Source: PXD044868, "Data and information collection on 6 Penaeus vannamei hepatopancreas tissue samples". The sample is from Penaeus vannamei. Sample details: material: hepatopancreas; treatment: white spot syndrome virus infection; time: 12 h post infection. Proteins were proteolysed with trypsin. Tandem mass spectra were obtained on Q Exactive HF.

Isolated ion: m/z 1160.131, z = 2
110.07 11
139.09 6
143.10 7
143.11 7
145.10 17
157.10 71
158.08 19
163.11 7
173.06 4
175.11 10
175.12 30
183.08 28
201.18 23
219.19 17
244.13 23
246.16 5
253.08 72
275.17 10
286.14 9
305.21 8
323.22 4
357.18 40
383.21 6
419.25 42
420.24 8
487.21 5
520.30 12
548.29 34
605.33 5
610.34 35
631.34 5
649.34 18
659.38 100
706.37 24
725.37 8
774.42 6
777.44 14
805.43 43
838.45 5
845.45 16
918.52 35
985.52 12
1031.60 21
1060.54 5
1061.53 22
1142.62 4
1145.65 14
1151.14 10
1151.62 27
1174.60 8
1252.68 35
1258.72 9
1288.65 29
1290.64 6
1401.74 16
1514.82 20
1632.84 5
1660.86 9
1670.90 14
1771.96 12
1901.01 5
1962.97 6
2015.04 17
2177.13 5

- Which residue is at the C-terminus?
  It is arginine (R).

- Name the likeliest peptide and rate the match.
  [iTRAQ8plex]-NETGVLINISEADGSNLIR
Match probability: 99%

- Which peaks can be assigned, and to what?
  175.12 -> y1, 659.38 -> y6, 774.42 -> y7, 845.45 -> y8, 1061.53 -> y10, 1174.60 -> y11, 1288.65 -> y12, 1401.74 -> y13, 1514.82 -> y14, 1670.90 -> y16, 1771.96 -> y17, 1901.01 -> y18, 419.25 -> b1, 548.29 -> b2, 649.34 -> b3, 706.37 -> b4, 805.43 -> b5, 918.52 -> b6, 1031.60 -> b7, 1145.65 -> b8, 1258.72 -> b9, 1660.86 -> b13, 631.34 -> b3-H2O, 2015.04 -> b17-NH3, 520.30 -> a2, 777.44 -> a5, 1151.62 -> prec-NH3++, 157.10 -> int(GV), 173.06 -> int(DG)

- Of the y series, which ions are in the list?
  y1, y6, y7, y8, y10, y11, y12, y13, y14, y16, y17 and y18.

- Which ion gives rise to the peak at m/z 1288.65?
  That peak, m/z 1288.65, is y12: the last 12 residues (NISEADGSNLIR), charge 1+.

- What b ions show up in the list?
  b1, b2, b3, b4, b5, b6, b7, b8, b9 and b13.

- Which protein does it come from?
  Vigilin (C7M84_016642, A0A3R7PAP7), residues 474 to 492; the same sequence is also encoded elsewhere (other genes: 1).